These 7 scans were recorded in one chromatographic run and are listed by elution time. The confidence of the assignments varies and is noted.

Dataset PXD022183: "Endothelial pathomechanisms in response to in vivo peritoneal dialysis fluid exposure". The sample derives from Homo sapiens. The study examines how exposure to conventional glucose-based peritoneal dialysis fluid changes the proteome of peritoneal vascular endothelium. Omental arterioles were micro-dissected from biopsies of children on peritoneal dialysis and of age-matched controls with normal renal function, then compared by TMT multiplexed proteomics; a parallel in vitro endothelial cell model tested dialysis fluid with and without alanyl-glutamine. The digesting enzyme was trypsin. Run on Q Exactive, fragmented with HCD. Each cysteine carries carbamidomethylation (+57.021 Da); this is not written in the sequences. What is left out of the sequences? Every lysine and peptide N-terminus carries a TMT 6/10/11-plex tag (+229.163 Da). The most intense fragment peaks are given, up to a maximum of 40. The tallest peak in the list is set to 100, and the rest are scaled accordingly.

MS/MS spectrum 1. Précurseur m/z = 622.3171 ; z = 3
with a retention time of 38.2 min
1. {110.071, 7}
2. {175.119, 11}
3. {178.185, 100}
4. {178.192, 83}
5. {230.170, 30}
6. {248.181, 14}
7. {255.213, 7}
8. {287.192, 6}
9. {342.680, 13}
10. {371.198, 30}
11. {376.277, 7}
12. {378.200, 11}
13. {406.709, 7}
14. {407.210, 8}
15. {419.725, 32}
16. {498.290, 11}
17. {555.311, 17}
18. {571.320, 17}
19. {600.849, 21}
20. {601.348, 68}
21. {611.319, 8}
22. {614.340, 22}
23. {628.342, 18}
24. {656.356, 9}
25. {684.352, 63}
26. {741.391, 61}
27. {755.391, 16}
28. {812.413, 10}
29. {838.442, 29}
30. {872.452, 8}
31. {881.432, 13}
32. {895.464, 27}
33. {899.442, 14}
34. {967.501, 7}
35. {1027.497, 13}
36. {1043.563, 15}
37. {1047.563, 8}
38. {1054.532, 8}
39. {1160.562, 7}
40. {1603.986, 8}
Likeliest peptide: GPNGEAGSAGPP(ox)GP(ox)P(ox)GLR
Posterior probability: 75%
Neutral mass: 1863.929 Da
Fragment assignments:
m/z 175.119: y1
m/z 230.170: intact tag
m/z 287.192: b1
m/z 371.198: y7++
m/z 419.725: y8++
m/z 498.290: b3
m/z 555.311: b4
m/z 571.320: y5
m/z 611.319: y6-NH3
m/z 628.342: y6
m/z 656.356: a5
m/z 684.352: b5
m/z 741.391: y7
m/z 755.391: b6
m/z 812.413: b7
m/z 838.442: y8
m/z 881.432: b8-H2O
m/z 895.464: y9
m/z 899.442: b8
m/z 1027.497: b10

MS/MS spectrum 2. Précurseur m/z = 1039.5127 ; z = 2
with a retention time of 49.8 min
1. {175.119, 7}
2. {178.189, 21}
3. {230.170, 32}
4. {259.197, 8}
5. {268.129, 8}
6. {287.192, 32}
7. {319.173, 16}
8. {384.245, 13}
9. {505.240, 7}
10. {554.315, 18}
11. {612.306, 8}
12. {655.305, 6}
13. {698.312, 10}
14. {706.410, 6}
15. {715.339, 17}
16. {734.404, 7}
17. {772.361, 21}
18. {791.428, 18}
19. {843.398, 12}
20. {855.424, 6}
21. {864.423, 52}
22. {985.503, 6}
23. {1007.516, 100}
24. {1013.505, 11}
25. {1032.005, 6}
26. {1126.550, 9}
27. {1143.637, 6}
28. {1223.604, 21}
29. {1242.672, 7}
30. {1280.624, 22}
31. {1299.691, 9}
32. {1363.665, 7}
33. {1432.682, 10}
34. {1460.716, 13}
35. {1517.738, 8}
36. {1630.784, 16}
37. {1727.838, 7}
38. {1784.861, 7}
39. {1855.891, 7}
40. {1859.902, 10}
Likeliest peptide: GPP(ox)GPM(ox)GPP(ox)GLAGPP(ox)GESGR
Posterior probability: 50%
Lower-ranked matches: GPP(ox)GP(ox)MGPP(ox)GLAGPP(ox)GESGR - 20%
Localization is not certain.
Neutral mass: 2077.011 Da
Fragment assignments, taking the likeliest candidate:
m/z 175.119: y1
m/z 230.170: intact tag
m/z 259.197: a1
m/z 268.129: int PP(ox)G
m/z 287.192: b1
m/z 319.173: y3
m/z 384.245: b2
m/z 505.240: y5
m/z 554.315: b4
m/z 612.306: y13++
m/z 698.312: y7-NH3
m/z 715.339: y7
m/z 734.404: b6-CH4SO
m/z 772.361: y8
m/z 791.428: b7-CH4SO
m/z 843.398: y9
m/z 855.424: b7
m/z 1007.516: prec-CH4SO++
m/z 1013.505: y11
m/z 1126.550: y12
m/z 1223.604: y13
m/z 1242.672: b12-CH4SO
m/z 1280.624: y14
m/z 1299.691: b13-CH4SO
m/z 1363.665: y15-CH4SO
m/z 1460.716: y16-CH4SO
m/z 1517.738: y17-CH4SO
m/z 1630.784: y18-CH4SO
m/z 1727.838: y19-CH4SO

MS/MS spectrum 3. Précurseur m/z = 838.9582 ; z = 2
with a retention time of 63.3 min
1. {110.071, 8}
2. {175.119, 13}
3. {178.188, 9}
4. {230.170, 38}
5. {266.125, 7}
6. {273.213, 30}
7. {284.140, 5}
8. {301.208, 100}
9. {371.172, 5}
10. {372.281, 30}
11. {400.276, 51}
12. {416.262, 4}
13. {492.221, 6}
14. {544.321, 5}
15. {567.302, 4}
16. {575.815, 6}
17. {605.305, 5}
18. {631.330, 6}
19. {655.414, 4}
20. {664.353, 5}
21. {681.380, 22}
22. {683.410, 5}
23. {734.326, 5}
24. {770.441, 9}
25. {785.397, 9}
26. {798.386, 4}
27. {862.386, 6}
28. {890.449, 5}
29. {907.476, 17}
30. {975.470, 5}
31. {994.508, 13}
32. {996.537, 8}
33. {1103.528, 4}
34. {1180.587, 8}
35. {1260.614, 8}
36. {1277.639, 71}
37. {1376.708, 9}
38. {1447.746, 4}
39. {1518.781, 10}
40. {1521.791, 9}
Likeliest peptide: AVPWSPEHQLQR
Posterior probability: 99%
Mods: only the fixed ones | Elemental formula: C73[13C]4H118N21[15N]O20 | Protein match: Amine oxidase [copper-containing] 3 (AOC3, Q16853) | Neutral mass: 1675.902 Da | Order not fixed by the main ion series: P6-E7, L10-Q11
Fragment assignments:
m/z 110.071: imm(H)
m/z 175.119: y1
m/z 230.170: intact tag
m/z 266.125: int HQ
m/z 273.213: a1
m/z 284.140: int PW
m/z 301.208: b1
m/z 371.172: int PWS
m/z 372.281: a2
m/z 400.276: b2
m/z 416.262: y3
m/z 492.221: int PEHQ
m/z 544.321: y4
m/z 567.302: b8++
m/z 605.305: int PEHQL
m/z 631.330: b9++
m/z 655.414: a4
m/z 664.353: y5-NH3
m/z 681.380: y5
m/z 683.410: b4
m/z 734.326: int PWSPEH
m/z 770.441: b5
m/z 890.449: y7-NH3
m/z 907.476: y7
m/z 994.508: y8
m/z 996.537: b7
m/z 1180.587: y9
m/z 1260.614: y10-NH3
m/z 1277.639: y10
m/z 1376.708: y11

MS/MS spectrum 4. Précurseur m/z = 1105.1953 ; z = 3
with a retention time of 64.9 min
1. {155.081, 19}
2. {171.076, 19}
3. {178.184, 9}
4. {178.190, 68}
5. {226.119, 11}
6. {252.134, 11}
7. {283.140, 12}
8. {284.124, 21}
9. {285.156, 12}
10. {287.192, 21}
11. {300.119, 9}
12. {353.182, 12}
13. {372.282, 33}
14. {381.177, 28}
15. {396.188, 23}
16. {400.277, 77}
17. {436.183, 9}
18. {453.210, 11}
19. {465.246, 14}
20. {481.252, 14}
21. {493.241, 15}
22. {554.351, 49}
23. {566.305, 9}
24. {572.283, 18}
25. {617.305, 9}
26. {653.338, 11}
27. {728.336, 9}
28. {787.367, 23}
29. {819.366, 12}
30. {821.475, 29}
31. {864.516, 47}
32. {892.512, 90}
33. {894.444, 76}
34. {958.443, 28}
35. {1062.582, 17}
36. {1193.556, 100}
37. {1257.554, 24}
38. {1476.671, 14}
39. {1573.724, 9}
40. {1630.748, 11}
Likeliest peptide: GLPGPP(ox)GAP(ox)GPQGFQGPPGEP(ox)GEP(ox)GASGPM(ox)GPR
Posterior probability: 20%
Lower-ranked matches: GLPGPP(ox)GAP(ox)GPQGFQGPPGEP(ox)GEP(ox)GASGP(ox)MGPR - 5%; GLPGPP(ox)GAP(ox)GPQGFQGPPGEP(ox)GEP(ox)GASGPMGP(ox)R - 5%
Localization is not certain.
Neutral mass: 3312.564 Da
Fragment assignments, taking the likeliest candidate:
m/z 252.134: int PGP
m/z 283.140: int GPQ
m/z 284.124: int PGE
m/z 287.192: b1
m/z 300.119: int GEP(ox)
m/z 372.282: a2
m/z 381.177: int PPGE
m/z 396.188: int P(ox)GPQ
m/z 400.277: b2
m/z 453.210: int P(ox)GPQG
m/z 493.241: int PGPP(ox)GA
m/z 554.351: b4
m/z 566.305: y6-CH4SO
m/z 653.338: y7-CH4SO
m/z 787.367: y17-CH4SO++
m/z 819.366: y17++
m/z 821.475: b7
m/z 864.516: a8
m/z 892.512: b8
m/z 894.444: y10-CH4SO
m/z 958.443: y10
m/z 1062.582: b10
m/z 1193.556: y13-CH4SO
m/z 1257.554: y13
m/z 1476.671: y16-CH4SO
m/z 1573.724: y17-CH4SO
m/z 1630.748: y18-CH4SO

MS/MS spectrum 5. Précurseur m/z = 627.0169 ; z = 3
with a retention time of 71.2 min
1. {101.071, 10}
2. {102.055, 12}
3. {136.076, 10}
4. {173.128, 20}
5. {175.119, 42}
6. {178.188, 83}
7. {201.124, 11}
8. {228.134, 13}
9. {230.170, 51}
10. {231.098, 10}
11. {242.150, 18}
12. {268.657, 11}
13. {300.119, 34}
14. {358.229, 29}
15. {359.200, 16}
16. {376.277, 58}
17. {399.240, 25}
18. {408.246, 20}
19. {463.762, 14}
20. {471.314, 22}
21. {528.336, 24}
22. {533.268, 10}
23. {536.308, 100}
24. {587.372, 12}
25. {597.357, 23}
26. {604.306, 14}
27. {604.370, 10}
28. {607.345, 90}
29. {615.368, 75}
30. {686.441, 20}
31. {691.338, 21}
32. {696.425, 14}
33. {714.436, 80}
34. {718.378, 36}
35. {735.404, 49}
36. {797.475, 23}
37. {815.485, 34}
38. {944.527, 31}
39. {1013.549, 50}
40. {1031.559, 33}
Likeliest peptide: QIGSVTESLQACK
Posterior probability: 70%
Lower-ranked matches: QIGSVTESIQACK - 30%
I/L variants: identical fragment masses.
Neutral mass: 1878.029 Da
Fragment assignments, taking the likeliest candidate:
m/z 101.071: imm(Q)
m/z 102.055: imm(E)
m/z 173.128: int VT-CO
m/z 201.124: int VT
m/z 230.170: intact tag
m/z 231.098: int TE
m/z 242.150: int LQ
m/z 268.657: y2++
m/z 358.229: b1
m/z 376.277: y1
m/z 471.314: b2
m/z 528.336: b3
m/z 536.308: y2
m/z 587.372: a4
m/z 597.357: b4-H2O
m/z 607.345: y3
m/z 615.368: b4
m/z 686.441: a5
m/z 696.425: b5-H2O
m/z 714.436: b5
m/z 718.378: y4-NH3
m/z 735.404: y4
m/z 797.475: b6-H2O
m/z 815.485: b6
m/z 944.527: b7
m/z 1013.549: b8-H2O
m/z 1031.559: b8

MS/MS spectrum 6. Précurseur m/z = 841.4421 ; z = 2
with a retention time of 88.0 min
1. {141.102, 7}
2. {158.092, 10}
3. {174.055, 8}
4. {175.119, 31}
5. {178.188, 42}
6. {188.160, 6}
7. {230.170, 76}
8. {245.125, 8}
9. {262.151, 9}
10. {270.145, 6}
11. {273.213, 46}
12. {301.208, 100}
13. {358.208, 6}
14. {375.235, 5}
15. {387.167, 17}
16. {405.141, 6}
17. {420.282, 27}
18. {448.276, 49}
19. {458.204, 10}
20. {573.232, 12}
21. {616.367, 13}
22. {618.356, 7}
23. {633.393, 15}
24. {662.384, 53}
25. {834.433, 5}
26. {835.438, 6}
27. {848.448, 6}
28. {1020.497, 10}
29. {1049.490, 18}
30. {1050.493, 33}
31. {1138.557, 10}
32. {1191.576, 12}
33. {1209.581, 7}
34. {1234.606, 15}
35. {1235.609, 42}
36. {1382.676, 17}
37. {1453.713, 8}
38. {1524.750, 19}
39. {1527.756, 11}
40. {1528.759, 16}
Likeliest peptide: AFPAW(diox)ADTSVLSR
Posterior probability: 90%
Mods: dioxidation on W5 | Elemental formula: C73[13C]4H117N18[15N]O23 | Protein match: Methylmalonate-semialdehyde/malonate-semialdehyde dehydrogenase [acylating], mitochondrial (ALDH6A1, Q02252) | Neutral mass: 1680.870 Da | Order not fixed by the main ion series: P3-A4, A6-D7, T8-V10
Fragment assignments:
m/z 158.092: y1-NH3
m/z 175.119: y1
m/z 230.170: intact tag
m/z 245.125: y2-NH3
m/z 262.151: y2
m/z 273.213: a1
m/z 301.208: b1
m/z 358.208: y3-NH3
m/z 375.235: y3
m/z 387.167: int PAW(diox)
m/z 405.141: int W(diox)AD
m/z 420.282: a2
m/z 448.276: b2
m/z 458.204: int PAW(diox)A
m/z 573.232: int PAW(diox)AD
m/z 616.367: b4
m/z 662.384: y6
m/z 834.433: b5
m/z 848.448: y8
m/z 1020.497: b7
m/z 1049.490: y9-NH3
m/z 1234.606: y11

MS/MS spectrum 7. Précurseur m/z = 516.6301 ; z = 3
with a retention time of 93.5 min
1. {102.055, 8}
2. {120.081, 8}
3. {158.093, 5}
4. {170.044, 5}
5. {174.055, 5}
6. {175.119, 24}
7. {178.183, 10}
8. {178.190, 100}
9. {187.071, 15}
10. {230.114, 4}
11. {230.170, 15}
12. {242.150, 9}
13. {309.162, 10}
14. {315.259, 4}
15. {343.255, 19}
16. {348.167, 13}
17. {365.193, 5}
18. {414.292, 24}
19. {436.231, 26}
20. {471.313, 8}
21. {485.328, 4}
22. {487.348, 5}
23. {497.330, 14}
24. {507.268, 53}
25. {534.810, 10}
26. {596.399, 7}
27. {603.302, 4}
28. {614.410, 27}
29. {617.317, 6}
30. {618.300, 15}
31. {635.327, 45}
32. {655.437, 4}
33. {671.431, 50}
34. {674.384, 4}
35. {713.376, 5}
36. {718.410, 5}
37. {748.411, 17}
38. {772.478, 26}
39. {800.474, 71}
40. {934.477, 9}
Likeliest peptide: LATVGELQAAW(kyn)R
Posterior probability: 90%
Mods: oxidation to kynurenine on W11 | Elemental formula: C66[13C]4H115N18[15N]O20 | Protein match: Versican core protein (VCAN, P13611) | Neutral mass: 1546.868 Da | Order not fixed by the main ion series: T3-V4
Fragment assignments:
m/z 102.055: imm(E)
m/z 158.093: y1-NH3
m/z 175.119: y1
m/z 187.071: int GE
m/z 230.170: intact tag
m/z 242.150: int LQ
m/z 315.259: a1
m/z 343.255: b1
m/z 348.167: y2-NH3
m/z 365.193: y2
m/z 414.292: b2
m/z 436.231: y3
m/z 487.348: a3
m/z 497.330: b3-H2O
m/z 507.268: y4
m/z 596.399: b4-H2O
m/z 614.410: b4
m/z 618.300: y5-NH3
m/z 635.327: y5
m/z 671.431: b5
m/z 748.411: y6
m/z 772.478: a6
m/z 800.474: b6
m/z 934.477: y8